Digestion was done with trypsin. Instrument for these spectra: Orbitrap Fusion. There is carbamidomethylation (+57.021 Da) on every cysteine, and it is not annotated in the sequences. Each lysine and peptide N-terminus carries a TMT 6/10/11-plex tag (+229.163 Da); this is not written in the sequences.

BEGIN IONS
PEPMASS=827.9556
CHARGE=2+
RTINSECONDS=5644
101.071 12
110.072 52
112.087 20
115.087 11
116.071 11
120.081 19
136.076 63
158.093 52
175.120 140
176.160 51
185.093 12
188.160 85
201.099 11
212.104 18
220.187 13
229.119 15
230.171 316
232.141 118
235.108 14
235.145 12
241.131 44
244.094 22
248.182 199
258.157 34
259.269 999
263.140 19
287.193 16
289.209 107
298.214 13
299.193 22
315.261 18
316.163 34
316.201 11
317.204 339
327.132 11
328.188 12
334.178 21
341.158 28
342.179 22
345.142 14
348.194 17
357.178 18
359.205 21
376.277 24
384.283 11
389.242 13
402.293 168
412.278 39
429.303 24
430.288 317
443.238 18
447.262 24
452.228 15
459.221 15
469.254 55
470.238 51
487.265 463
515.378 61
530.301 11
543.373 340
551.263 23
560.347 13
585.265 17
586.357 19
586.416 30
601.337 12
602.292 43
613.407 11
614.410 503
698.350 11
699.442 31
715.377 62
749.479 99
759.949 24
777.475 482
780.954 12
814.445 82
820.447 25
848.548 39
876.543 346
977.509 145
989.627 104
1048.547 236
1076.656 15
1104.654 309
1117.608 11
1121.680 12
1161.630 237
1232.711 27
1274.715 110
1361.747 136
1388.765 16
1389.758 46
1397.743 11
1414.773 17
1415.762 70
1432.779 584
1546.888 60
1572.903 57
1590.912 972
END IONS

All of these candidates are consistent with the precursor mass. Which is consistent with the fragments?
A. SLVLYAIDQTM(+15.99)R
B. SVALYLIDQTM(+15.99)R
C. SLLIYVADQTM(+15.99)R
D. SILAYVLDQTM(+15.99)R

Selected: D, SILAYVLDQTM(+15.99)R. b and y ion matches: 8 for A, 7 for B, 8 for C and 11 for D.

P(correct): 0.99
Peak assignments:
b4	614.410
b5	777.475
y4-64	487.265
b6	876.543
b3	543.373
b1	317.204
b2	430.288
cleaved tag	230.171
b8	1104.654
y10-64	1161.630
y9-64	1048.547
a2	402.293
y8-64	977.509
y1	175.120
y11-64	1274.715
a1	289.209
b7	989.627
a5	749.479
y7-64	814.445
immonium Y	136.076
y6-64	715.377
a3	515.378
y1-17	158.093
y5-64	602.292
b2-18	412.278
a6	848.548
y2-64	258.157
a4	586.416
b9	1232.711
int LAYV	447.262
y4	551.263
int AYV	334.178
y3-64	359.205
immonium R-17	112.087
int LDQ	357.178
int LAY	348.194
a8	1076.656
int DQT	345.142
int ILA	298.214
immonium Q	101.071
int VLD	328.188
int DQT-18	327.132